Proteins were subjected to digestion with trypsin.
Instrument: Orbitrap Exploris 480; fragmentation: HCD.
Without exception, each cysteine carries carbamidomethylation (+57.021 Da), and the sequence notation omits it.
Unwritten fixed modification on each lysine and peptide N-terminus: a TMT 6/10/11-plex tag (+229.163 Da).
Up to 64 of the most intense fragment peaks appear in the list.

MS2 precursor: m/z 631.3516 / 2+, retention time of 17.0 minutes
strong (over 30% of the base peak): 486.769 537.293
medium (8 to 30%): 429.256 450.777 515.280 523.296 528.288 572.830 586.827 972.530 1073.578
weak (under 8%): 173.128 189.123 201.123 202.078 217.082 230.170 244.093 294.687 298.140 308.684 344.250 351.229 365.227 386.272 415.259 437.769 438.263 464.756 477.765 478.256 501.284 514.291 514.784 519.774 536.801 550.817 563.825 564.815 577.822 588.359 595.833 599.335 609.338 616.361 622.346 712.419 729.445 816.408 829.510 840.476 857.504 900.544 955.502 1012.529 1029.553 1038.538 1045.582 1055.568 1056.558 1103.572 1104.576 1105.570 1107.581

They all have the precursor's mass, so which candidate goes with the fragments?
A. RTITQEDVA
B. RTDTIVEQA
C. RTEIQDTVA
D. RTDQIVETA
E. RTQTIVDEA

It is C, RTEIQDTVA. In terms of matched b and y ions, the counts are 8 for A, 2 for B, 12 for C, 2 for D and 4 for E.

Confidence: 0.99
What each peak is: {"486.769": "b6(2+)", "537.293": "b7(2+)", "528.288": "b7-H2O(2+)", "972.530": "b6", "586.827": "b8(2+)", "429.256": "b5(2+)", "1073.578": "b7", "599.335": "b3-NH3", "712.419": "b4-NH3", "189.123": "y2", "1055.568": "b7-H2O", "616.361": "b3", "173.128": "internal TV-CO", "230.170": "intact tag", "955.502": "b6-NH3", "577.822": "b8-H2O(2+)", "622.346": "precursor-H2O(2+)", "729.445": "b4", "857.504": "b5", "1045.582": "a7", "478.256": "b6-NH3(2+)", "840.476": "b5-NH3", "201.123": "internal TV", "244.093": "internal QD", "1056.558": "b7-NH3", "365.227": "b4(2+)", "477.765": "b6-H2O(2+)", "829.510": "a5", "386.272": "b1", "217.082": "internal DT"}